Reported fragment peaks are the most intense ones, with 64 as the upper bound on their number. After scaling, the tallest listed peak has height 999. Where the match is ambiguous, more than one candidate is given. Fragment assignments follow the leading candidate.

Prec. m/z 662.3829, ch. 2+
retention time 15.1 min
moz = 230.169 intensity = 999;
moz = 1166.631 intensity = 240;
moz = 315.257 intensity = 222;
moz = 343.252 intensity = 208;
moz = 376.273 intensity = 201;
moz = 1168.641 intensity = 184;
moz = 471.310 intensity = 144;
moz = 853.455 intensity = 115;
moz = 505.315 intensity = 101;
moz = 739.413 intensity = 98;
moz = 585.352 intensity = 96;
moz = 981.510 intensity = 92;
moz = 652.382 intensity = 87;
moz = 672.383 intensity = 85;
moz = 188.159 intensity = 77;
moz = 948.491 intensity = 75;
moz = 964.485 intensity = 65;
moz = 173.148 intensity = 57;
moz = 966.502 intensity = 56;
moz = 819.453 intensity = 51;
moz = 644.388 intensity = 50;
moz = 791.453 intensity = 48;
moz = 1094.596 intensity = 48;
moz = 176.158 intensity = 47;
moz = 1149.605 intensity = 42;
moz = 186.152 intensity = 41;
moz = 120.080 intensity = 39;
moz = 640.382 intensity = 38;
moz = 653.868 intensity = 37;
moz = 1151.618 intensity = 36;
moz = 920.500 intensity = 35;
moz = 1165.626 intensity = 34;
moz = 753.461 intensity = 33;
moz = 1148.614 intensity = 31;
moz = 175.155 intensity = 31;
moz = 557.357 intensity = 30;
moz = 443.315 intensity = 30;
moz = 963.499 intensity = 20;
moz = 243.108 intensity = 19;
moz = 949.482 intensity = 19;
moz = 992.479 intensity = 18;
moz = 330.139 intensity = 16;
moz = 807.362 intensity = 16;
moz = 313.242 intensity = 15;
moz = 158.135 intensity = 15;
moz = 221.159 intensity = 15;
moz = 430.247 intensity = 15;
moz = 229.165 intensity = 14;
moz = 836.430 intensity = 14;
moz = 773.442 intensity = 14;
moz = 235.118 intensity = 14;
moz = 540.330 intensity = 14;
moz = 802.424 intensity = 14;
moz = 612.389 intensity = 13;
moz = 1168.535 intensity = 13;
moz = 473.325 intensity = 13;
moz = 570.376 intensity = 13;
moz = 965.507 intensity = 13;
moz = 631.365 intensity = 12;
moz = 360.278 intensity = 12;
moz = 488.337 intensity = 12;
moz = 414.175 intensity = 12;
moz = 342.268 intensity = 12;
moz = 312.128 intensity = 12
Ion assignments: 376.273 y1 | 505.315 y2 | 652.382 y3 | 739.413 y4 | 853.455 y5 | 981.510 y6 | 343.252 b1 | 471.310 b2 | 585.352 b3 | 672.383 b4 | 819.453 b5 | 948.491 b6 | 836.430 y5-NH3 | 963.499 y6-H2O | 964.485 y6-NH3 | 802.424 b5-NH3 | 315.257 a1 | 443.315 a2 | 557.357 a3 | 644.388 a4 | 791.453 a5 | 920.500 a6 | 653.868 parent-NH3++ | 243.108 internal QN | 312.128 internal QNS-H2O | 330.139 internal QNS | 120.080 imm. F | 230.169 cleaved tag
ID: (+229.16)-IQNSFEK(+229.16)
Reliability: 99%
Formula: C54[13C]8H100N12[15N]2O17; Calculated monoisotopic mass: 1322.7600 Da; Explained intensity: 70%; Measured neutral mass: 1322.751 Da; Order not fixed by the main ion series: none

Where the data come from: Proteolysis: trypsin. Tandem mass spectra were obtained by HCD.